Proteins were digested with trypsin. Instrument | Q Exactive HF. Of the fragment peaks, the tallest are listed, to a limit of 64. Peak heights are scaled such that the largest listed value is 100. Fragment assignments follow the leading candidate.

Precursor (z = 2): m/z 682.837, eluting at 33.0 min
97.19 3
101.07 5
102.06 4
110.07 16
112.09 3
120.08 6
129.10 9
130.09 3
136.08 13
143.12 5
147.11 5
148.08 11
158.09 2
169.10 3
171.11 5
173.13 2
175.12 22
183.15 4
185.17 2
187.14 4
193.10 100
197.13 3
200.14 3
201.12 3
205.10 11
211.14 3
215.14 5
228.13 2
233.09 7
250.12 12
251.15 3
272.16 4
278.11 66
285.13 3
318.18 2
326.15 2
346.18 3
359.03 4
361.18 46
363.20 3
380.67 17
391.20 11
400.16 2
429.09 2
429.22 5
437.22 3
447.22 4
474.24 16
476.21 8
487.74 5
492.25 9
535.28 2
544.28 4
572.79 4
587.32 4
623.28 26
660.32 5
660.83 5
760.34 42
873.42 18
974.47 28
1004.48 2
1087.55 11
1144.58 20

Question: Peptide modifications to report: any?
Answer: Yes, the following: carbamidomethylation on the N-terminus.

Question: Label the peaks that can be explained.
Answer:
| m/z | ion |
|---|---|
| 102.06 | Imm-E |
| 110.07 | Imm-H |
| 112.09 | Imm-R-NH3 |
| 120.08 | Imm-F |
| 136.08 | Imm-Y |
| 143.12 | internal GL-CO |
| 158.09 | y1-NH3+ |
| 171.11 | internal GL |
| 175.12 | y1+ |
| 187.14 | internal LT-CO |
| 193.10 | a1+ |
| 197.13 | internal LT-H2O |
| 215.14 | internal LT |
| 250.12 | a2+ |
| 251.15 | internal LH |
| 272.16 | internal GLT |
| 278.11 | b2+ |
| 285.13 | internal HF |
| 361.18 | y3+ |
| 363.20 | a3+ |
| 380.67 | y6++ |
| 391.20 | b3+ |
| 400.16 | internal HFD |
| 437.22 | y7++ |
| 474.24 | b4-H2O+ |
| 476.21 | y4+ |
| 487.74 | y8++ |
| 492.25 | b4+ |
| 544.28 | y9++ |
| 572.79 | y10++ |
| 587.32 | b5-H2O+ |
| 623.28 | y5+ |
| 760.34 | y6+ |
| 873.42 | y7+ |
| 974.47 | y8+ |
| 1004.48 | b8+ |
| 1087.55 | y9+ |
| 1144.58 | y10+ |

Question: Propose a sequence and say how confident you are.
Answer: (+57.02)-YGLTLHFDGER (fairly high, 85%) / anything else (very low, 15%)

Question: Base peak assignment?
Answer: m/z 193.10 represents a1+, namely the first residue (Y), charge 1+, minus CO.

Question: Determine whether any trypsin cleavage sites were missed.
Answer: No, none.

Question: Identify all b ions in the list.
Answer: b2, b3, b4 and b8.

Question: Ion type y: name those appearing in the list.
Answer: y1, y3, y4, y5, y6, y7, y8, y9 and y10.